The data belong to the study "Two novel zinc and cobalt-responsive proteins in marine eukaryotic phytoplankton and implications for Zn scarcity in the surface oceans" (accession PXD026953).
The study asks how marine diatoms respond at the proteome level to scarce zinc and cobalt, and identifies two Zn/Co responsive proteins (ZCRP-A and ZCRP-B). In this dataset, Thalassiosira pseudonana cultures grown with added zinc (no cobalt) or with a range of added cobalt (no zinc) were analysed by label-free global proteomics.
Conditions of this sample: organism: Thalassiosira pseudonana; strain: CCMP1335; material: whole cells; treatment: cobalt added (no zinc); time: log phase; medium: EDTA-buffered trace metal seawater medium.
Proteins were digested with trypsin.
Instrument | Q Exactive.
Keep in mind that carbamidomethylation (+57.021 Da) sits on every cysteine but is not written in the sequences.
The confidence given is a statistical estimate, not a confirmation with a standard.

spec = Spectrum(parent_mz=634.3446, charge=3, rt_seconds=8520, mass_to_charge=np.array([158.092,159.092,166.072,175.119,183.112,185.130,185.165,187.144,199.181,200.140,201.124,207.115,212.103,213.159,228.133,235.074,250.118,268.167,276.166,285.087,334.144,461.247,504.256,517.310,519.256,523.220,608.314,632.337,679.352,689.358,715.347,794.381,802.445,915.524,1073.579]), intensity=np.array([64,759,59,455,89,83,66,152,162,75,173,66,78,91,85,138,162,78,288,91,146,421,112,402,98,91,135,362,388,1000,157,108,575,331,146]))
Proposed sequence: M[+15.9949]SVVAPNLSALIGDTVAAR
P(correct): 99%
Also possible: none in contention
Mods: oxidation on M1; From protein: Nucleolar protein 56 (THAPSDRAFT_31516, B8BS21); Order not fixed by the main ion series: M1-S2, V4-A5, P6-N7, L8-A10, T15-A18
Ion assignments: y1-NH3 (158.09), y1 (175.12), internal-LS-H2O (183.11), internal-AL (185.13), internal-NL-CO (200.14), internal-LS (201.12), internal-PN (212.10), internal-NL (228.13), b2 (235.07), internal-VAP (268.17), b3 (334.14), b5 (504.26), y5 (517.31), y6 (632.34), y7 (689.36), b7 (715.35), y8 (802.45), y9 (915.52)